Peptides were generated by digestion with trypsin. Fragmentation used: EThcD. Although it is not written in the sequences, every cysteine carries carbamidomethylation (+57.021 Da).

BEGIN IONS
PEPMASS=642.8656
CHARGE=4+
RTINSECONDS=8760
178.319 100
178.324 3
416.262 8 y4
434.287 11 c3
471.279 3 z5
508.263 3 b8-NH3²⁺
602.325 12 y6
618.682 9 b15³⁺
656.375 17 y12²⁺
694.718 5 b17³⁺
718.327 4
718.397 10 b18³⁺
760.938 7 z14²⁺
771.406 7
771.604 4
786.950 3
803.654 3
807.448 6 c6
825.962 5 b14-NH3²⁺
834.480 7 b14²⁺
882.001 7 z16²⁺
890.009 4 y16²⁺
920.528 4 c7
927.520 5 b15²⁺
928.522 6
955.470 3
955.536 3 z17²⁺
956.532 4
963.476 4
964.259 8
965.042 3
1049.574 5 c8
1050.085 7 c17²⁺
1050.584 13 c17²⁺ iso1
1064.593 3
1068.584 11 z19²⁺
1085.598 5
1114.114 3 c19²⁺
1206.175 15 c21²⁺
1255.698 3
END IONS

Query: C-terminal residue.
That is arginine (R).

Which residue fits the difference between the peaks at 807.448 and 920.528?
The residue mass of leucine or isoleucine (L/I) is 113.084, which matches the gap of 113.080.

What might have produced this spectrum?
1) LFREPFLEKPPLSLWLDAGAIR (highly likely, 95%)

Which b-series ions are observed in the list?
b14, b15, b17 and b18.

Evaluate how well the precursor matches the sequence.
The mass error is +2.7 ppm, as the calculated m/z is 642.8639.